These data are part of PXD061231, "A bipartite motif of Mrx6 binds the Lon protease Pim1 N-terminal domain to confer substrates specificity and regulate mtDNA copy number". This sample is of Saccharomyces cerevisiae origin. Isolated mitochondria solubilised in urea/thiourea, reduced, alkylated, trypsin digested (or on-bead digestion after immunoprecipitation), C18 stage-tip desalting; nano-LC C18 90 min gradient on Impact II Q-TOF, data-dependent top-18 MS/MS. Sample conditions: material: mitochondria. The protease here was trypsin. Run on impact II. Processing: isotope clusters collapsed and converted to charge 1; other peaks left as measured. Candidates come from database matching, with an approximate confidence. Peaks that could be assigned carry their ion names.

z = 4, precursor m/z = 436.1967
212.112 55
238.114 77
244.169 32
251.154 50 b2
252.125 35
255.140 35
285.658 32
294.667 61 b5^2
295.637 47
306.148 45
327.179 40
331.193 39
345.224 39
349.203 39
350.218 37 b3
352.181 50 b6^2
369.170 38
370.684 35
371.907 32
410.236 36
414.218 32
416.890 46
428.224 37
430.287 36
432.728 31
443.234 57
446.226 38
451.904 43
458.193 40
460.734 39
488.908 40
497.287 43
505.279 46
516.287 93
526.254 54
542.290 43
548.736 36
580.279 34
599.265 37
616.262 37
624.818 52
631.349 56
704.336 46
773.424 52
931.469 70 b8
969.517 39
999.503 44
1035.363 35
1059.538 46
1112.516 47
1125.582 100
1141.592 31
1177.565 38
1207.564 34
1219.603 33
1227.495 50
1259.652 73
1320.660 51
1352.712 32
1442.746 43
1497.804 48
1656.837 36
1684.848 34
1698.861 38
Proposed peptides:
1. IHVTHDVEC(cam)ESC(cam)AGK | 0.90
Mods: carbamidomethylation on C9 and carbamidomethylation on C12
Molecular formula: C70H112N22O26S2
Calculated monoisotopic mass: 1740.7560 Da
Error: +1.0 ppm
Share of listed intensity explained: 9%
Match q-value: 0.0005
Source protein: DnaJ protein homolog XDJ1 (XDJ1, P39102)
Position in protein: 173-187
Measured neutral mass: 1740.758 Da